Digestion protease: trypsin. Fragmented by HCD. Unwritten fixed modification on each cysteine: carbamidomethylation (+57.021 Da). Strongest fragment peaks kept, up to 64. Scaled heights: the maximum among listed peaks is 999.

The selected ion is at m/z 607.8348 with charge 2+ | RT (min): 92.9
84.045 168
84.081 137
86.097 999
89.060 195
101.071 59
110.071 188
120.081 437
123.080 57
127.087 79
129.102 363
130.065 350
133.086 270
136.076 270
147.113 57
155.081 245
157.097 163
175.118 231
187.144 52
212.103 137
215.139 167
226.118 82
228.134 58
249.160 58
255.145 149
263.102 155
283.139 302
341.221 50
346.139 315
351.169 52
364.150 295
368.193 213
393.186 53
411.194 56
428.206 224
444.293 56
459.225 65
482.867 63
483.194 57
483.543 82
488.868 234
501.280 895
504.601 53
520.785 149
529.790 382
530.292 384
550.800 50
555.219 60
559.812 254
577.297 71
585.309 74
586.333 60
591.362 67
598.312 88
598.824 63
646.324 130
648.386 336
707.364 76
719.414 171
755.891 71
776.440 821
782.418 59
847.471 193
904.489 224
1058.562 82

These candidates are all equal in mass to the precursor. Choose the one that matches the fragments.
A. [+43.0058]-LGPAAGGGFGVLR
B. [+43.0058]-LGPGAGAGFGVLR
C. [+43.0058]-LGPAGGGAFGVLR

B, which is [+43.0058]-LGPGAGAGFGVLR.

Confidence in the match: very strong
Fragment annotation: 86.10 (L/I immonium), 120.08 (F immonium), 127.09 (internal-GP-CO), 129.10 (a1), 155.08 (internal-GP), 157.10 (b1), 175.12 (y1), 212.10 (internal-GPG), 226.12 (internal-PGA), 283.14 (internal-GPGA), 368.19 (b4), 444.29 (y4), 501.28 (y11^2), 529.79 (y12^2), 530.29 (y12^2 M+1), 591.36 (y5), 598.82 (precursor-H2O^2), 648.39 (y6), 719.41 (y7), 776.44 (y8), 847.47 (y9), 1058.56 (y12)